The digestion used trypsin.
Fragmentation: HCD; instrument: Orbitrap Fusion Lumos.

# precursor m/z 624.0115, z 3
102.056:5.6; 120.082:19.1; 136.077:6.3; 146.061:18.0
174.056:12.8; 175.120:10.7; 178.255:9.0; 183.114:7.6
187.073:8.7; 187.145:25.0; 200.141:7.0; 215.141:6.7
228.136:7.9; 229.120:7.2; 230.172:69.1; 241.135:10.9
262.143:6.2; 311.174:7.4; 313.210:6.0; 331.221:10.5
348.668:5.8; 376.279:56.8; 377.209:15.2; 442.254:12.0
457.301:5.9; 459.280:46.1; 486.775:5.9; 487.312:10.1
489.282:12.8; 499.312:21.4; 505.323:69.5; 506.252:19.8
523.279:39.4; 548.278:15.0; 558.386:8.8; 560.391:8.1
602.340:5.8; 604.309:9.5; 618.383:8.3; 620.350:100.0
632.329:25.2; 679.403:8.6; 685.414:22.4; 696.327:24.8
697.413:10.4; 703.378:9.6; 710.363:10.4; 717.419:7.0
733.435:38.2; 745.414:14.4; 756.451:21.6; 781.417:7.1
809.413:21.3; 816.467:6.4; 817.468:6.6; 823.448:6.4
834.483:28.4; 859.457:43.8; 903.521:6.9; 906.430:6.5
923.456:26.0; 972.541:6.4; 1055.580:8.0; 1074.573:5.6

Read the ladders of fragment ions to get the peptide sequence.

Given a precursor m/z of 624.0115 and a charge of 3+, the neutral mass equals 1869.013 Da.

Reading from the C-terminal end, the y series starts at water plus a proton (19.018):
y1 376.279: +357.261 = K(+229.16)
y2 505.323: +129.044 = E
y3 620.350: +115.027 = D
y4 733.435: +113.085 = L/I
y5 834.483: +101.048 = T
Remaining mass between the last y ion and MH+: 1035.54 = a gap, not read here

b series | from N-terminus | start H+ (1.007):
b1 377.209: +376.202 = M(+15.99) with the terminal +229.16
b2 506.252: +129.043 = E
b3 696.327: +190.075 = W(+3.99)
b4 809.413: +113.086 = L/I
b5 923.456: +114.043 = N

b 923.456 plus y 834.483 differs from the neutral mass plus two protons by 113.09 = L/I

Peptide match (+229.16)-M(+15.99)EW(+3.99)LNLTIDEK(+229.16); calc. mass 1868.996 Da. Telling L from I takes more than these masses.

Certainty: high
Interpreted peaks:
ion	m/z
y1	376.28
y2	505.32
y3	620.35
y4	733.44
y5	834.48
b1	377.21
b2	506.25
b3	696.33
b4	809.41
b5	923.46
y2-H2O	487.31
y3-H2O	602.34
y5-H2O	816.47
b2-CH4SO	442.25
b3-CH4SO	632.33
b4-CH4SO	745.41
b5-CH4SO	859.46
b5-NH3	906.43
b6-CH4SO	972.54
a4	781.42
immonium E	102.06
intact tag	230.17
y5-H2O 13C	817.47